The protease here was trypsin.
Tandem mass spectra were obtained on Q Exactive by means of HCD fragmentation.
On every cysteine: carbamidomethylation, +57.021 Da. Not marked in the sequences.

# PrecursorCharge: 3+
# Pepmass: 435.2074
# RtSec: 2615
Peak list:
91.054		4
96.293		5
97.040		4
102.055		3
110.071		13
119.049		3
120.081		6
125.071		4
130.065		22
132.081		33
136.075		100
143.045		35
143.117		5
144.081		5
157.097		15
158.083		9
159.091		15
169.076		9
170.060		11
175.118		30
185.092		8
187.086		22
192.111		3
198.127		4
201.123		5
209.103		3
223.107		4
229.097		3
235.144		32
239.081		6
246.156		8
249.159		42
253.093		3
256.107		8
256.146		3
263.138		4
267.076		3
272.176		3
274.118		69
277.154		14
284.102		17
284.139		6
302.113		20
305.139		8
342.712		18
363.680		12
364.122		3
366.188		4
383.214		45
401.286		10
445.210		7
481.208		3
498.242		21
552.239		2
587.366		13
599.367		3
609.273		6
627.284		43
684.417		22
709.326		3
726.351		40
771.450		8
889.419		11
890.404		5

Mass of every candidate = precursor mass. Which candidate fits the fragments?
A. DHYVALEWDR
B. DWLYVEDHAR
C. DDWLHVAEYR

Answer: B
Matched b and y ions per candidate: 2 for A, 11 for B and 1 for C.

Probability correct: 99%
Fragment assignments: 102.055 [imm E], 110.071 [imm H], 136.075 [imm Y], 159.091 [imm W], 175.118 [y1], 192.111 [y3^2], 209.103 [HA internal], 235.144 [YV-CO internal], 246.156 [y2], 249.159 [LY-CO internal], 253.093 [DH internal], 263.138 [YV internal], 274.118 [a2], 277.154 [LY internal], 284.102 [b2-H2O], 302.113 [b2], 305.139 [y5-H2O^2], 363.680 [y6^2], 366.188 [y3-NH3], 383.214 [y3], 445.210 [y7^2], 498.242 [y4], 609.273 [y5-H2O], 627.284 [y5], 709.326 [y6-NH3], 726.351 [y6], 889.419 [y7]